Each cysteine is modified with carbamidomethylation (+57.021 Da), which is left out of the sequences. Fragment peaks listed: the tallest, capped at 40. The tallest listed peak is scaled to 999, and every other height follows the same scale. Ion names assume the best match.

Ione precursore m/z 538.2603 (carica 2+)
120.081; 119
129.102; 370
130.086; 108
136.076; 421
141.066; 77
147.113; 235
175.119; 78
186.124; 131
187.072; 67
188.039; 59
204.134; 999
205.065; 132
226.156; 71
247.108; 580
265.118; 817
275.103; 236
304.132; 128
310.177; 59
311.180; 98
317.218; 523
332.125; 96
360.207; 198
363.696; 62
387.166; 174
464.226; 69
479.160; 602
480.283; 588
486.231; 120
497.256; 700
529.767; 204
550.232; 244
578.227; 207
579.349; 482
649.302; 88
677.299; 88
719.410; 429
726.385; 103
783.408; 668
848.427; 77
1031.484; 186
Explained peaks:
* 129.102 = y1-H2O
* 130.086 = y1-NH3
* 136.076 = imm(Y)
* 147.113 = y1
* 186.124 = y2-H2O
* 204.134 = y2
* 205.065 = GM[+15.9949] internal
* 265.118 = a2
* 275.103 = b2-H2O
* 304.132 = GM[+15.9949]V internal
* 317.218 = y3
* 332.125 = b3-H2O
* 363.696 = y6++
* 479.160 = b4-H2O
* 480.283 = y4
* 578.227 = b5-H2O
* 579.349 = y5
* 719.410 = y7-CH4SO
* 726.385 = y6
* 783.408 = y7
Proposed sequence: EYGM[+15.9949]VYLGK
Posterior probability: 0.99
Modified residues: oxidation on M4
Calculated mass: 1074.5056 Da
Precursor mass error: +0.4 ppm
Explained intensity: 69%
Bonds covered: 7 of 8
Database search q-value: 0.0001
Neutral mass: 1074.506 Da

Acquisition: Source species: Scophthalmus maximus. The sample: material: liver lipid droplets; time: 48 hours post-injection; treatment: PBS injection (control). The peptides come from proteins digested with trypsin. Instrument: Q Exactive HF, HCD.